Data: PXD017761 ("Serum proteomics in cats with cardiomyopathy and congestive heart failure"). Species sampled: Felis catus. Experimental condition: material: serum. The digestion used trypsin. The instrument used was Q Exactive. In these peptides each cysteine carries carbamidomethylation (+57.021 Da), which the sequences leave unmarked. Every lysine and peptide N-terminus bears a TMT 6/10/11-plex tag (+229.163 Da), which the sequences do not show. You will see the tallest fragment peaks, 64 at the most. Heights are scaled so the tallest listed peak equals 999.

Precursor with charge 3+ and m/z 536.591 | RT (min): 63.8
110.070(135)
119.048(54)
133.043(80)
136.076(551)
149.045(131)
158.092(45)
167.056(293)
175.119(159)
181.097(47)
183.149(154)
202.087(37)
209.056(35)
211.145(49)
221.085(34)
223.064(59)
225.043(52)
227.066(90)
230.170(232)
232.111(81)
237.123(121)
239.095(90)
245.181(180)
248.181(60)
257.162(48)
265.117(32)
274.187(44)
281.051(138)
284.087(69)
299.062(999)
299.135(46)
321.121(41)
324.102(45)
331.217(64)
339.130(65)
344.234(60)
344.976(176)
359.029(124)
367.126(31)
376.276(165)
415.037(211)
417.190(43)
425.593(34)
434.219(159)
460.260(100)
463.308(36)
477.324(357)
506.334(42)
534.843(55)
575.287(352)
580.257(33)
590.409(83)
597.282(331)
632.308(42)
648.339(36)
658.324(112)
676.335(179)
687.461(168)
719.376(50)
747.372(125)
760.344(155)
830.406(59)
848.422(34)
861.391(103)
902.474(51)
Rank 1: TEDTATYYCVR
Estimated probability: 99%
Elemental formula: C66[13C]4H107N16[15N]O24S | Calculated mass: 1606.7500 Da | Explained intensity: 39% | Backbone bonds with an ion: 10 of 10 | Protein's organism: Felis catus
Ions assigned: 175.119 -> y1, 274.187 -> y2, 434.219 -> y3, 597.282 -> y4, 760.344 -> y5, 861.391 -> y6, 331.217 -> b1, 460.260 -> b2, 575.287 -> b3, 676.335 -> b4, 747.372 -> b5, 848.422 -> b6, 158.092 -> y1-NH3, 257.162 -> y2-NH3, 417.190 -> y3-NH3, 580.257 -> y4-NH3, 658.324 -> b4-H2O, 830.406 -> b6-H2O, 648.339 -> a4, 719.376 -> a5, 133.043 -> imm. C(cam), 136.076 -> imm. Y, 230.170 -> tag ion